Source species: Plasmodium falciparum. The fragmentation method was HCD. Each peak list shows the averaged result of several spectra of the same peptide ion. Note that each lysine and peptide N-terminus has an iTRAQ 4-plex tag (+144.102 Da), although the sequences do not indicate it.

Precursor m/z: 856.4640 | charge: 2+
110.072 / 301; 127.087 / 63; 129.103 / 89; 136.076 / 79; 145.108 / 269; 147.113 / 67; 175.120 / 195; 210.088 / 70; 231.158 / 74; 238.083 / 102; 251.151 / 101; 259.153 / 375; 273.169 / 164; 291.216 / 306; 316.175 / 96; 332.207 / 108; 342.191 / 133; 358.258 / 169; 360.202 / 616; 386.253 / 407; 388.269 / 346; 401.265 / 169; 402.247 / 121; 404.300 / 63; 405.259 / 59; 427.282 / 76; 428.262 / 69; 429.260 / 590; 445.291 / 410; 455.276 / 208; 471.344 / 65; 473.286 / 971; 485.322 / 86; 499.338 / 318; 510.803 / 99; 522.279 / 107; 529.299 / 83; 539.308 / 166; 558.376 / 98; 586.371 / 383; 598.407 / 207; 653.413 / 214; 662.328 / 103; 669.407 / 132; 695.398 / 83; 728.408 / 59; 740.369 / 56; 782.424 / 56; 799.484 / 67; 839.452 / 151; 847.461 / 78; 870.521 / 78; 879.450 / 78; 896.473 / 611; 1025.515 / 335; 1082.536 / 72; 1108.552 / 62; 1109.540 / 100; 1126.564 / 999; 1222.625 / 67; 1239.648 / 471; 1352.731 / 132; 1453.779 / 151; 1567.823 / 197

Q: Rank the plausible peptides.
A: NTLITEGGSGVHLNR
Probability correct: 99%

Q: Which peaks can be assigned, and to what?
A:
* 110.07 = imm(H)
* 145.11 = intact tag
* 175.12 = y1
* 231.16 = a1
* 251.15 = int. HL
* 259.15 = b1
* 332.21 = a2
* 342.19 = b2-H2O
* 360.20 = b2
* 402.25 = y3
* 445.29 = a3
* 455.28 = b3-H2O
* 473.29 = b3
* 522.28 = y4-NH3
* 539.31 = y4
* 558.38 = a4
* 586.37 = b4
* 669.41 = b5-H2O
* 695.40 = y6
* 782.42 = y7
* 839.45 = y8
* 847.46 = prec-H2O++
* 879.45 = y9-NH3
* 896.47 = y9
* 1025.52 = y10
* 1108.55 = y11-H2O
* 1109.54 = y11-NH3
* 1126.56 = y11
* 1222.63 = y12-NH3
* 1239.65 = y12
* 1352.73 = y13
* 1453.78 = y14

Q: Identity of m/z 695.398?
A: The peak at m/z 695.398 is assigned to y6, which represents the last 6 residues (GVHLNR), charge 1+.